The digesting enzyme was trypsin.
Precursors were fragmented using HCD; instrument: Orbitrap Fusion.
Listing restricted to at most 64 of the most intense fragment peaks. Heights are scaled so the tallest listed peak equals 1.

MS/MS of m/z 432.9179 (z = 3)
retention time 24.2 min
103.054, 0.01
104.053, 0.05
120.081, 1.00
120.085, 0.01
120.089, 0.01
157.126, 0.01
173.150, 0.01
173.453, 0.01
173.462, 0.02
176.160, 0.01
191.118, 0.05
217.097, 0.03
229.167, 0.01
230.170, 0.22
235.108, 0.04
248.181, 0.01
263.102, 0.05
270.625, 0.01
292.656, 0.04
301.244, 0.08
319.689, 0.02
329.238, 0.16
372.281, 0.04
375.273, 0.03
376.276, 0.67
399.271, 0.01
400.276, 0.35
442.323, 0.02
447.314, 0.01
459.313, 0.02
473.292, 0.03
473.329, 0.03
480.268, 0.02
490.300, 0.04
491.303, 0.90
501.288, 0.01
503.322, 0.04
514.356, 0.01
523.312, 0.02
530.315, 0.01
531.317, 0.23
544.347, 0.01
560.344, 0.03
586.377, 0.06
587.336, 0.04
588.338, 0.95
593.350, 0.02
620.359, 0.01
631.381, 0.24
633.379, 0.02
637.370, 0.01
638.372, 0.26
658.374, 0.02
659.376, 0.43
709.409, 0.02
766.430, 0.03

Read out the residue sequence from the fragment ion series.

The precursor m/z of 432.9179 at charge 3+ translates to a neutral mass of 1295.732 Da.

Series: y; read from: C-terminus; start: water plus a proton (19.018):
y1 376.276: +357.258 = K(+229.16)
y2 491.303: +115.027 = D
y3 638.372: +147.069 = F
y4 709.409: +71.037 = A
y5 766.430: +57.021 = G
From the end of the y ladder to the whole peptide (MH+): 530.31 = an unassigned stretch

In the b series, reading runs from the N-terminus and begins at a proton (1.007):
b1 329.238: +328.231 = V with the terminal +229.16
b2 400.276: +71.038 = A
b3 531.317: +131.041 = M
b4 588.338: +57.021 = G
b5 659.376: +71.038 = A
MH+ minus water minus the last b ion: 619.35 = an unassigned stretch

The matched peptide is [TMT6plex]-VAMGAFDK[TMT6plex], calculated mass 1295.731 Da.

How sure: 0.99
Fragment ions: 376.276: y(1) +K[TMT6plex], 491.303: y(2) +D, 638.372: y(3) +F, 319.689: y(3)++, 709.409: y(4) +A, 766.430: y(5) +G, 329.238: b(1) +[TMT6plex]-V, 400.276: b(2) +A, 531.317: b(3) +M, 588.338: b(4) +G, 659.376: b(5) +A, 473.292: y(2)-H2O, 620.359: y(3)-H2O, 301.244: a(1), 372.281: a(2), 503.322: a(3), 560.344: a(4), 631.381: a(5), 235.108: internal FD-CO, 263.102: internal FD, 104.053: M immonium, 120.081: F immonium, 230.170: tag ion